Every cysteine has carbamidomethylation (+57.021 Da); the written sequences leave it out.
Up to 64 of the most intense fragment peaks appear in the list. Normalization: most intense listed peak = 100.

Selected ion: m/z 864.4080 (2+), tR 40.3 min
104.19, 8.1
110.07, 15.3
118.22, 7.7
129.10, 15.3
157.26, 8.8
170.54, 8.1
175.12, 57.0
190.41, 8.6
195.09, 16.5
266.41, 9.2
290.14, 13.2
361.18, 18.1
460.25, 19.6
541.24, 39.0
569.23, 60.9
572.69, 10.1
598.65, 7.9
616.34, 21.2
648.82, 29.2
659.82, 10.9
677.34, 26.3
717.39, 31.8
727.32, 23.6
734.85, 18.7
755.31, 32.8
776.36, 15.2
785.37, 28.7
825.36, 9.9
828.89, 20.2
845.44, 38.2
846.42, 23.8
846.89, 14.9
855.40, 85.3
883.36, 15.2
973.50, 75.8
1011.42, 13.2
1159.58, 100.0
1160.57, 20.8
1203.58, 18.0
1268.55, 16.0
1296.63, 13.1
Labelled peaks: 110.07: imm(H), 175.12: y1, 195.09: int. GH, 290.14: y2, 361.18: y3, 460.25: y4, 541.24: a6, 569.23: b6, 616.34: y6, 648.82: y11(2+), 677.34: y12(2+), 717.39: y7, 727.32: a7, 734.85: y13(2+), 755.31: b7, 776.36: y14-H2O(2+), 785.37: y14(2+), 828.89: y15(2+), 845.44: y8, 855.40: precursor-H2O(2+), 883.36: b8, 973.50: y9, 1011.42: b9, 1159.58: y10, 1268.55: b12, 1296.63: y11
Match: ASTDGHWQQTGVVADR
Probability correct: 99%
Elemental formula: C72H110N24O26
Matched intensity: 82%
Bonds covered: 14 of 15
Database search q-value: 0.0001
Taxon: Marchantia polymorpha
Neutral mass: 1726.801 Da

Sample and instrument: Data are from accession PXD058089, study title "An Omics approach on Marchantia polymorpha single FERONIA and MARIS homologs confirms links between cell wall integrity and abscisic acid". Taxon: Marchantia polymorpha. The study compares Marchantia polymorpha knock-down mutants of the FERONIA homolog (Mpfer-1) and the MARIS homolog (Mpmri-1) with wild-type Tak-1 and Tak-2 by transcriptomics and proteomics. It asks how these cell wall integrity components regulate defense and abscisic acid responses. Sample details: run type: fraction series; material: thallus with rhizoids; pooled conditions: Tak-1, Tak-2, Mpfer-1, Mpmri-1; extract: strong cation exchange fractionation; fraction: SCX fraction 7. The protease used was trypsin. Acquisition details: instrument Q Exactive Plus, fragmentation HCD.